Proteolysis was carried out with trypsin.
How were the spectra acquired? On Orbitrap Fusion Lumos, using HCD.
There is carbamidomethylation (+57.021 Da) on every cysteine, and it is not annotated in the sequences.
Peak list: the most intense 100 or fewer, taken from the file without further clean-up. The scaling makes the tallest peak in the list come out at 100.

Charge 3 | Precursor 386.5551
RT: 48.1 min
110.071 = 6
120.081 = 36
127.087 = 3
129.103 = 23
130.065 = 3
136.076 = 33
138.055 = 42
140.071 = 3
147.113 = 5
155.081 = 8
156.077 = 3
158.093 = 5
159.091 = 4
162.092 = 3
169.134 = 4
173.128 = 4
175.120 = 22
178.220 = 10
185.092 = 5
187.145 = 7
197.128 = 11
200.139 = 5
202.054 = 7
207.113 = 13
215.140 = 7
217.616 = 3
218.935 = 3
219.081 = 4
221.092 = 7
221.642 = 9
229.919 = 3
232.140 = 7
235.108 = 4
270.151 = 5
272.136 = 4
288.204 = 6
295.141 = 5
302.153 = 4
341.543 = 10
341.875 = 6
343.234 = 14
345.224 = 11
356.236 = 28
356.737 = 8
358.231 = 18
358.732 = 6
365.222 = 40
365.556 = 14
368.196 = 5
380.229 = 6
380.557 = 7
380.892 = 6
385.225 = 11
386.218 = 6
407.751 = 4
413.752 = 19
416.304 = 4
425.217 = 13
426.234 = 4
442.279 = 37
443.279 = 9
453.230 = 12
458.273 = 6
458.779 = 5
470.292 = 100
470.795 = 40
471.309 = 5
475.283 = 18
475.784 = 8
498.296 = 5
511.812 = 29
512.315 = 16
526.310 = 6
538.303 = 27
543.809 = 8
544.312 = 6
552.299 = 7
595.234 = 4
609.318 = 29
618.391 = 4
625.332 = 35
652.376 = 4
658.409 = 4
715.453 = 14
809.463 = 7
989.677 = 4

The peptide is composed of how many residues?
10 residues in total.

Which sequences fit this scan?
1. AM(ox)LDRIPLGR (confident, 99%)

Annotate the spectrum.
b2-CH4SO (155.08), y1-NH3 (158.09), y1 (175.12), b2 (219.08), y4++ (221.64), y2 (232.14), b5++ (302.15), y3 (345.22), y6++ (356.24), y6++ M+1 (356.74), parent-CH4SO+++ (365.22), parent-CH4SO+++ M+1 (365.56), parent-H2O+++ (380.56), parent-H2O+++ M+1 (380.89), y7++ (413.75), y4 (442.28), y4 M+1 (443.28), y8++ (470.29), y8++ M+1 (470.80), y9-CH4SO++ (511.81), y9-CH4SO++ M+1 (512.32), y9++ (543.81), y9++ M+1 (544.31), b6-CH4SO (652.38), y7-NH3 (809.46)

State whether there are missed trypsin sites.
Yes, 1; the enzyme did not cut after R5.